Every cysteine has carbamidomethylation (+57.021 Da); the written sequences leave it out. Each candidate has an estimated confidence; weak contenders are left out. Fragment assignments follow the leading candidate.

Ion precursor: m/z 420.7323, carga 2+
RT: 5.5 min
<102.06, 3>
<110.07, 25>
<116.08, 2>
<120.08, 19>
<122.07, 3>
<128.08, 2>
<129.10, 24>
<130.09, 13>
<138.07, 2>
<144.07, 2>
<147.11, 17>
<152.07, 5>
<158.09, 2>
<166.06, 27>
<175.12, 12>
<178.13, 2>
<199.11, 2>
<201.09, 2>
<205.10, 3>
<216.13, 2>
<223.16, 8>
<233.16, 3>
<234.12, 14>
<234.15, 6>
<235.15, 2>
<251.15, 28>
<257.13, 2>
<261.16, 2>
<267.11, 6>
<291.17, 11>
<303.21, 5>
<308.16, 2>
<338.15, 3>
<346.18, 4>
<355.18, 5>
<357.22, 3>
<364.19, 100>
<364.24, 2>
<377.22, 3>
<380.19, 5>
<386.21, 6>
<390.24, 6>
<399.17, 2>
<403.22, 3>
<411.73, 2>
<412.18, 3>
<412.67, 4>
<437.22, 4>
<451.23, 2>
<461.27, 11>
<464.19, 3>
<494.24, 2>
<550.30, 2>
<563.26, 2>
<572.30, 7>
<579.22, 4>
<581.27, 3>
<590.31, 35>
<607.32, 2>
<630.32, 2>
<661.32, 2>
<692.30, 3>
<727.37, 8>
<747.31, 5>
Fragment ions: {"147.11": "y1", "234.15": "y2", "291.17": "y3", "390.24": "y4", "461.27": "y5", "590.31": "y6", "727.37": "y7", "364.19": "y7(2+)", "251.15": "b2", "380.19": "b3", "451.23": "b4", "550.30": "b5", "607.32": "b6", "129.10": "y1-18", "130.09": "y1-17", "216.13": "y2-18", "572.30": "y6-18", "355.18": "y7-18(2+)", "223.16": "a2", "411.73": "p-18(2+)", "201.09": "int. EA", "267.11": "int. HE", "338.15": "int. HEA", "437.22": "int. HEAV", "102.06": "immonium E", "110.07": "immonium H"}
Assignment: IHEAVGSK (99%)
Mods: none | Theoretical neutral mass: 839.4501 Da | Precursor error: -0.1 ppm | Share of listed intensity explained: 67% | Measured neutral mass: 839.450 Da | Order taken from the database: none

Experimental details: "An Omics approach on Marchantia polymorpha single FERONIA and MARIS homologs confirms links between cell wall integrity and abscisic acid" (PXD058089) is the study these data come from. Taxon: Marchantia polymorpha. Conditions of this sample: run type: fraction series; material: thallus with rhizoids; pooled conditions: Tak-1, Tak-2, Mpfer-1, Mpmri-1; extract: strong cation exchange fractionation; fraction: SCX fraction 8. Protein cleavage by trypsin. For these measurements the instrument was Q Exactive Plus and fragmentation was done by HCD.